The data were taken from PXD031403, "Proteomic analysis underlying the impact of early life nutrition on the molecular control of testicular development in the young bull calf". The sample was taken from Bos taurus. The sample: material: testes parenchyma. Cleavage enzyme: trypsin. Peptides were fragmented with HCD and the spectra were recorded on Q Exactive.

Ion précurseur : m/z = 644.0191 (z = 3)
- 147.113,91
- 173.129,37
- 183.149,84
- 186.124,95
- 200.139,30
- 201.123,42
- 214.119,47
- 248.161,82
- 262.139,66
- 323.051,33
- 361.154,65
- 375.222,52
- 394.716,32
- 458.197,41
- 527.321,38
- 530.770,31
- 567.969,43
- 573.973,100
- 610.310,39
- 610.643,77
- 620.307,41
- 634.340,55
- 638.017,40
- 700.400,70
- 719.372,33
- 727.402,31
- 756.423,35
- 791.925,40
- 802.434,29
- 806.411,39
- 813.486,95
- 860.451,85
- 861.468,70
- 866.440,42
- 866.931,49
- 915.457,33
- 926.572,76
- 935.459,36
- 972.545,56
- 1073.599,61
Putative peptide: PIHEILQHTNLGSLETK
Probability: 85%
Runners-up: anything else (15%)
Theoretical neutral mass: 1929.0320 Da; Error: +1.8 ppm; Intensity explained: 32%; Bond coverage: 7 of 16; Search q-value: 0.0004; Organism: Bos taurus; Precursor neutral mass: 1929.035 Da
Assignments: {"y1": 147.113, "a2": 183.149, "y2": 248.161, "y15^3": 573.973, "y6": 634.340, "p-H2O^3": 638.017, "y13^2": 727.402, "y14^2": 791.925, "y15^2": 860.451, "y8": 861.468}